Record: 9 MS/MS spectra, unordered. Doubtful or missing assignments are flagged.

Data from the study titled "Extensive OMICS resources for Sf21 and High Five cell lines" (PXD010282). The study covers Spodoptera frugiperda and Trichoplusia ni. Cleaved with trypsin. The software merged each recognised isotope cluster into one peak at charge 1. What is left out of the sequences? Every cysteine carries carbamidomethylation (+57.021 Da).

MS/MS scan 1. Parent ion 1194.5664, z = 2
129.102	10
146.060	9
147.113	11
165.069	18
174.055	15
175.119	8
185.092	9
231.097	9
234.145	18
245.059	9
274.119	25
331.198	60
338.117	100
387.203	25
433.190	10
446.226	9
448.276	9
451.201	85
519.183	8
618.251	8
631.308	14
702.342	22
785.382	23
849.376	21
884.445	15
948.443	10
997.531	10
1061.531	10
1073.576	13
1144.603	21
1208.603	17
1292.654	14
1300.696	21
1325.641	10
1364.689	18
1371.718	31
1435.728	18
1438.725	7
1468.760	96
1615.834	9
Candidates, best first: no reliable match

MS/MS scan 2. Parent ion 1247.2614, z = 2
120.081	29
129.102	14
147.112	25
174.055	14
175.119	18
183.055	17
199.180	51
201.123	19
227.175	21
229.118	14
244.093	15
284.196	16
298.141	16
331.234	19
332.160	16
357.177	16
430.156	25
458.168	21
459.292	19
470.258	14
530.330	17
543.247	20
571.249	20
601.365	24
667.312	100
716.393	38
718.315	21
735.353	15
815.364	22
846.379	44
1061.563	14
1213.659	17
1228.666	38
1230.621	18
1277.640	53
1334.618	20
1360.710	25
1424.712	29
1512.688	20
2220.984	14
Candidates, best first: no peptide assigned

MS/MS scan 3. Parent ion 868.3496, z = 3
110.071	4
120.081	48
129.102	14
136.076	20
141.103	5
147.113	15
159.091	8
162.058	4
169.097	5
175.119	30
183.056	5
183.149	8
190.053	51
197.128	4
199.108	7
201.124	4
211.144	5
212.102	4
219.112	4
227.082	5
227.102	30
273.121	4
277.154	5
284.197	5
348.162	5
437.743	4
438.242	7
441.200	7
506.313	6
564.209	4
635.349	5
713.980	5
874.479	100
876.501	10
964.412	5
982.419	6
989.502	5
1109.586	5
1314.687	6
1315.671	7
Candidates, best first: not identified

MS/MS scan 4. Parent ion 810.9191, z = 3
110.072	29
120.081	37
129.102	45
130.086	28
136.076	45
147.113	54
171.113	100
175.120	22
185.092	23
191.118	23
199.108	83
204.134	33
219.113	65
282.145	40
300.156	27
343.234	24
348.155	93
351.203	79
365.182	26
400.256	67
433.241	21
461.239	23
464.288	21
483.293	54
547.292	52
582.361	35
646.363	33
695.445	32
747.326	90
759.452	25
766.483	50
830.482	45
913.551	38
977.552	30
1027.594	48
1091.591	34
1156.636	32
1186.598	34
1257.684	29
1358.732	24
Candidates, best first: unidentified

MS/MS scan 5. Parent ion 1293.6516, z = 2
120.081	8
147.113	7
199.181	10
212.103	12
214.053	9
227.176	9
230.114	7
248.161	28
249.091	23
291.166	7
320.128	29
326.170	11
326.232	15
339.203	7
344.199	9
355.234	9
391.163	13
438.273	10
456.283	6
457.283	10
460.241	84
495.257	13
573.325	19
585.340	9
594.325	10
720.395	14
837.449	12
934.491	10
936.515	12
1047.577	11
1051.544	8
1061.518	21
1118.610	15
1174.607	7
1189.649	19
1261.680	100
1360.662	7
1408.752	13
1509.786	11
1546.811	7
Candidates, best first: unknown

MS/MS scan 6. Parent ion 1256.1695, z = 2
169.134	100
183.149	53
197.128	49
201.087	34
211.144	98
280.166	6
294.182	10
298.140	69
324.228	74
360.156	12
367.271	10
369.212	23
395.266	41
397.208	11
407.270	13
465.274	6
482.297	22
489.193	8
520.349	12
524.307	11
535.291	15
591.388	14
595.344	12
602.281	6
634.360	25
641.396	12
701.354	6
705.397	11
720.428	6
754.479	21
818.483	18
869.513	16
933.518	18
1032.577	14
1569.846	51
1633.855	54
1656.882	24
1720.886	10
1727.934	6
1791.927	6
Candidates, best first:
1) AEPVPLLASPFDELVDLAVQM[Oxidation]IK (prob. 0.99)
Annotation: {"324.228": "PLL internal", "298.140": "b3", "1633.855": "y14", "1569.846": "y14-CH4SO", "395.266": "PLLA internal", "201.087": "b2", "634.360": "y5", "1656.882": "y15-CH4SO", "369.212": "a4", "482.297": "PLLAS internal", "754.479": "y7-CH4SO", "818.483": "y7", "869.513": "y8-CH4SO", "535.291": "y4", "1032.577": "y9", "591.388": "PVPLLA internal", "360.156": "PFD internal", "641.396": "y6-CH4SO", "520.349": "PVPLL internal", "705.397": "y6", "397.208": "b4", "1720.886": "y15", "294.182": "PVP internal", "720.428": "b7", "602.281": "PFDEL internal", "701.354": "PFDELV internal", "1791.927": "y16"}

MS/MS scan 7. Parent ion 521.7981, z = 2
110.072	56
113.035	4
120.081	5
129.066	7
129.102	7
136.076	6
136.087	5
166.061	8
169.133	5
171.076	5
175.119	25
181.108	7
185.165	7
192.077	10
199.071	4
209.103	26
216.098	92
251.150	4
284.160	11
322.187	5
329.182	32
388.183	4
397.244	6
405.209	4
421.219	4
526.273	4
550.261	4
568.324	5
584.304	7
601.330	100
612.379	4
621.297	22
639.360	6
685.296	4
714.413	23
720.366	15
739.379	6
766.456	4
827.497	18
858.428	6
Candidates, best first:
1) TNLLPVTER (prob. 0.90)
Annotation: {"601.330": "y5", "216.098": "b2", "329.182": "b3", "175.119": "y1", "714.413": "y6", "827.497": "y7", "584.304": "y5-NH3", "199.071": "b2-NH3", "405.209": "y3", "388.183": "y3-NH3"}

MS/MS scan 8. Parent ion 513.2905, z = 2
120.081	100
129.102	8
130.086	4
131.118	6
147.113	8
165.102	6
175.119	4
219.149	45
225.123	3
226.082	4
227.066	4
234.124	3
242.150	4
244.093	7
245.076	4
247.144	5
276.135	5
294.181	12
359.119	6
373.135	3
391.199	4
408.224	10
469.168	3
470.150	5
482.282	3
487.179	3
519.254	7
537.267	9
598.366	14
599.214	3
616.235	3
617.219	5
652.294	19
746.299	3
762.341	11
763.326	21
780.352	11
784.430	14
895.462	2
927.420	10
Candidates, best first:
1) LQGEPVNLR (prob. 0.50)
Annotation: {"784.430": "y7", "598.366": "y5", "175.119": "y1", "242.150": "b2", "225.123": "b2-NH3", "895.462": "y8-NH3"}

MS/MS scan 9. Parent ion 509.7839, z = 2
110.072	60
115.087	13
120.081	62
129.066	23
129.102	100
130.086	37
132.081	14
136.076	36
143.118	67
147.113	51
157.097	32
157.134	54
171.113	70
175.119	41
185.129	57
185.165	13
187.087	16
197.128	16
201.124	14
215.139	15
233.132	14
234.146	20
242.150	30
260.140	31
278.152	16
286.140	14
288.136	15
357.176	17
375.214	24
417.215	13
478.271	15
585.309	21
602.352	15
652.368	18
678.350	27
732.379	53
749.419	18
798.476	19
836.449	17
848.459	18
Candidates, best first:
1) VAAVAESLMK (prob. 0.90)
Annotation: {"129.102": "y1-H2O", "171.113": "b2", "143.118": "a2", "147.113": "y1", "130.086": "y1-NH3", "242.150": "b3", "678.350": "y6", "848.459": "y8", "278.152": "y2", "478.271": "y4"}